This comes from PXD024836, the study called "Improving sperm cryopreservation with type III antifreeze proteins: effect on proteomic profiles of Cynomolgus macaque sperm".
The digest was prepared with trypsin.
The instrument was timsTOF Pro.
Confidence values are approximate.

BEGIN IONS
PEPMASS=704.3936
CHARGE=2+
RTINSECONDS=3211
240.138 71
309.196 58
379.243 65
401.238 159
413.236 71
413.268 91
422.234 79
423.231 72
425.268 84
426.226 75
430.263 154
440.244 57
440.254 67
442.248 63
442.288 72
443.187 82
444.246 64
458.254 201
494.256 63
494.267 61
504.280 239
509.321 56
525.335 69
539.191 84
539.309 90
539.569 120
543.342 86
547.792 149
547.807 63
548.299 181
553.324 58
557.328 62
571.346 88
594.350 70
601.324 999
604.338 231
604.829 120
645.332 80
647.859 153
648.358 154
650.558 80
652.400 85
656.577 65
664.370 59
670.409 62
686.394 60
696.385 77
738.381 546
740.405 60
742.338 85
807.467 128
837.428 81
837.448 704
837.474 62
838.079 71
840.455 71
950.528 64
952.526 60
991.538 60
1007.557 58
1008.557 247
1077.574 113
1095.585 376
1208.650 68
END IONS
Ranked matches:
#1 LSLSGIVHPELSR: tentative
#2 LSLSGLVHPELSR: tentative
Leucine and isoleucine cannot be told apart here.
Measured neutral mass: 1406.773 Da
Ion assignments, assuming the first:
b4: 401.238
a5: 430.263
b5-18: 440.254
b5: 458.254
y4: 504.280
y10^2: 547.807
b6-18: 553.324
b6: 571.346
y5: 601.324
y11^2: 604.338
y12^2: 647.859
y12^2 M+1: 648.358
b7-18: 652.400
b7: 670.409
y6: 738.381
b8: 807.467
y7: 837.448
y8: 950.528
y9: 1007.557
y10-17: 1077.574